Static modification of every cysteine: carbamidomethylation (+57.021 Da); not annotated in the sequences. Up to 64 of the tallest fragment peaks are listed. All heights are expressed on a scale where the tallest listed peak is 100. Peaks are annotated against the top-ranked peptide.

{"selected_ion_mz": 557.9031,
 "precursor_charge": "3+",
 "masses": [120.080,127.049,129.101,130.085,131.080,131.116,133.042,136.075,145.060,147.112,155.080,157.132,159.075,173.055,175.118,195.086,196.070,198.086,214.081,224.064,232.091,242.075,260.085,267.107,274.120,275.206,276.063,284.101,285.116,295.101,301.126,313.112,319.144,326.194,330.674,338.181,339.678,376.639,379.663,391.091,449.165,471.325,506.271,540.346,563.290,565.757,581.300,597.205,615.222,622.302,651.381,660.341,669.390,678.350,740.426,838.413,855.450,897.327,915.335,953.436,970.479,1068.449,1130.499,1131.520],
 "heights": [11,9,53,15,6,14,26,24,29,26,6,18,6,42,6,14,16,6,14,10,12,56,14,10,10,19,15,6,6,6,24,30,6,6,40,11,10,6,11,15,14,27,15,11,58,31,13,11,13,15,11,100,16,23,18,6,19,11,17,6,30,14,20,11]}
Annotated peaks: {"147.112": "y1", "275.206": "y2", "471.325": "y4", "953.436": "y8", "1068.449": "y9", "173.055": "b2", "260.085": "b3", "129.101": "y1-H2O", "130.085": "y1-NH3", "540.346": "y5-H3PO4", "669.390": "y6-H3PO4", "740.426": "y7-H3PO4", "855.450": "y8-H3PO4", "970.479": "y9-H3PO4", "1130.499": "y10-H3PO4", "565.757": "y10-H3PO4^2", "622.302": "y11-H3PO4^2", "242.075": "b3-H2O", "313.112": "b4-H2O", "145.060": "a2", "232.091": "a3", "391.091": "internal CDD", "133.042": "imm C(cam)", "1131.520": "y10-H3PO4 M+1"}
First choice: N[Deamidated]GSALCDDAES[Phospho]PVKK (prob. 0.99)
PTMs: deamidation on N1 and phosphorylation on S11 | Calculated mass: 1670.6859 Da | Mass error: +0.9 ppm | Bond coverage: 7 of 14 | Precursor neutral mass: 1670.687 Da

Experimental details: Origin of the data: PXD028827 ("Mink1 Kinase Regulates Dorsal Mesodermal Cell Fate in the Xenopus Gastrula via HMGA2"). The sample comes from Xenopus tropicalis. Experimental condition: material: whole embryo lysate, soluble fraction; genotype: wild type; treatment: uninjected control; time: stage 10. Instrument = LTQ Orbitrap Elite.